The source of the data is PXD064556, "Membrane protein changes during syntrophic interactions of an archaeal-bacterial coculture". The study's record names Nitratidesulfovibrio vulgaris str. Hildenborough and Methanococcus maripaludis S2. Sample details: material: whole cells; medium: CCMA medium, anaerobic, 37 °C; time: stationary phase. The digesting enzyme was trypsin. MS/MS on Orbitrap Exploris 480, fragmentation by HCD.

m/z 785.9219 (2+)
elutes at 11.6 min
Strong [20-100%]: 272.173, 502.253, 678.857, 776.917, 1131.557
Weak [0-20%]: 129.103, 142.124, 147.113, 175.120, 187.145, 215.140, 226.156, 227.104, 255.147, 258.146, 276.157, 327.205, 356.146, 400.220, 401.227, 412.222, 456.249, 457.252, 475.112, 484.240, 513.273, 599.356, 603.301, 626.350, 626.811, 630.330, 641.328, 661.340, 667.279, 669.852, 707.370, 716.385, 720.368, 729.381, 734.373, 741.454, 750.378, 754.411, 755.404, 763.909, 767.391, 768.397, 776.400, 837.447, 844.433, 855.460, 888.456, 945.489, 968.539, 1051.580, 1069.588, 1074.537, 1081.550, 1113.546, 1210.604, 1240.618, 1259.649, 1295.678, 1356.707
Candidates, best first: {"ITPKGETQLTPEEK": "near certain, 99%"}
PTMs: none | Chemical formula: C68H115N17O25 | Calculated monoisotopic mass: 1569.8250 Da | Organism: Nitratidesulfovibrio vulgaris | Neutral mass: 1569.829 Da | Stretches of unproven order: T7-Q8, P11-E12
Assignments: y(1)-18 at 129.10, y(1) at 147.11, a(2) at 187.15, b(2) at 215.14, internal PK at 226.16, internal PE at 227.10, y(2)-18 at 258.15, y(2) at 276.16, internal TPK at 327.21, internal PEE at 356.15, internal PKGE at 412.22, y(4)-18 at 484.24, y(4) at 502.25, y(5) at 603.30, b(6) at 626.35, y(11)^2+ at 630.33, internal PKGETQ at 641.33, y(12)-18^2+ at 669.85, y(12)^2+ at 678.86, y(6) at 716.39, y(13)-18^2+ at 720.37, y(13)^2+ at 729.38, prec-18^2+ at 776.92, b(8)-18 at 837.45, b(8) at 855.46, y(8) at 945.49, b(9) at 968.54, b(10)-18 at 1051.58, b(10) at 1069.59, y(9) at 1074.54, y(10)-18 at 1113.55, y(10) at 1131.56, y(11) at 1259.65, b(12) at 1295.68, y(12) at 1356.71